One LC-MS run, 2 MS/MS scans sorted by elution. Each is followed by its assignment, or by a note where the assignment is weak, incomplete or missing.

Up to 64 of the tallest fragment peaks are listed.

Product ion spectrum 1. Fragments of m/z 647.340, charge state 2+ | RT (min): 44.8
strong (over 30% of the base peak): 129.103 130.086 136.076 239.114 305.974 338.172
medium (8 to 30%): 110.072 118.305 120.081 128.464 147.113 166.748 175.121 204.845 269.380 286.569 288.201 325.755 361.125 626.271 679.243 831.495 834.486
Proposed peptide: unassigned

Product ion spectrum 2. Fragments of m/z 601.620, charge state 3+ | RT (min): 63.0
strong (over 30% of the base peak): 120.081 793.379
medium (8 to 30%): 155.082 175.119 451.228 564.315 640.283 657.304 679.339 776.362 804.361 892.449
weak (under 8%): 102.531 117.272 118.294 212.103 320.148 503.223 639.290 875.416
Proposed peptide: no peptide assigned

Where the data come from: The sample analysed here came from Homo sapiens. Conditions of this sample: run type: fraction series; material: kidney cortex biopsy, pooled; fraction: gel slice 22. Proteolytic enzyme: trypsin. Spectra from Q Exactive HF.